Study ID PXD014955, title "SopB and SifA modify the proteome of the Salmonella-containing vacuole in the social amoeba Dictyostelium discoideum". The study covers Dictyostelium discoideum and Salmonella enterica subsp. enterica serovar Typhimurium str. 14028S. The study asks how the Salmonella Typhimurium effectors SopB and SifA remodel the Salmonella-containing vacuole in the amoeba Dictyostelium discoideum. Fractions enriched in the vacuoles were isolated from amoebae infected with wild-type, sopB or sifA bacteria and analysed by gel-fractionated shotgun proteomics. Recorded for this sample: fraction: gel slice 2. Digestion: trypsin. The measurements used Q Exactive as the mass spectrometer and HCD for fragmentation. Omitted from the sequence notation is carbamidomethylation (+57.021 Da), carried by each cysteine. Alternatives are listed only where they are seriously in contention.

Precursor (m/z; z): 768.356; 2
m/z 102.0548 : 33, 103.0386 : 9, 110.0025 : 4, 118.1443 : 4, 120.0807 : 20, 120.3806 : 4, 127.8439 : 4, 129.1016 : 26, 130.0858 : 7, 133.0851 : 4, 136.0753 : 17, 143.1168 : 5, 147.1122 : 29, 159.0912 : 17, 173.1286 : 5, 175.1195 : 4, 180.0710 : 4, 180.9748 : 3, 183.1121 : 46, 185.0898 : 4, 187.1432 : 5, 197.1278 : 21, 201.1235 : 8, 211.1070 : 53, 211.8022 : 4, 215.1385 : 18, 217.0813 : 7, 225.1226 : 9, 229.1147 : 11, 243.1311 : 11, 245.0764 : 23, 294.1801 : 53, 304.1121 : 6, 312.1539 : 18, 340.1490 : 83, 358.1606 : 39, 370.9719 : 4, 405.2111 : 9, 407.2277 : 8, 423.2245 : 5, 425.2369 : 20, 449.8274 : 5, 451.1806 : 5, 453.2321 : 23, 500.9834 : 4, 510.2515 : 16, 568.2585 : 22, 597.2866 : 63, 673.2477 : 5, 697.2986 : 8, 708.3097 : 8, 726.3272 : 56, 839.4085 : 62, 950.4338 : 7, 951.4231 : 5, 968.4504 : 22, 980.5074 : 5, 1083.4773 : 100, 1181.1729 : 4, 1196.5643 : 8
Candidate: (pyro)-QVEIDELESSEFK
Confidence in the match: almost certain, 99%
Modifications: cyclisation to pyroglutamate on the N-terminus; Chemical formula: C67H102N14O27; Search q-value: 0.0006; From protein: S5 DRBM domain-containing protein (DDB_G0293090, Q54CA5); Organism: Dictyostelium discoideum; Neutral mass: 1534.697 Da
Labelled peaks:
| m/z | ion |
|---|---|
| 102.0548 | Imm-E |
| 120.0807 | Imm-F |
| 129.1016 | y1-H2O |
| 130.0858 | y1-NH3 |
| 147.1122 | y1 |
| 183.1121 | a2 |
| 211.1070 | b2 |
| 215.1385 | internal-EI-CO |
| 217.0813 | internal-ES |
| 225.1226 | internal-EI-H2O |
| 243.1311 | internal-EI |
| 245.0764 | internal-DE |
| 294.1801 | y2 |
| 304.1121 | internal-ESS |
| 312.1539 | a3 |
| 340.1490 | b3 |
| 358.1606 | internal-EID |
| 405.2111 | y3-H2O |
| 423.2245 | y3 |
| 425.2369 | a4 |
| 451.1806 | internal-SSEF |
| 453.2321 | b4 |
| 510.2515 | y4 |
| 568.2585 | b5 |
| 597.2866 | y5 |
| 697.2986 | b6 |
| 708.3097 | y6-H2O |
| 726.3272 | y6 |
| 839.4085 | y7 |
| 950.4338 | y8-H2O |
| 951.4231 | y8-NH3 |
| 968.4504 | y8 |
| 1083.4773 | y9 |
| 1196.5643 | y10 |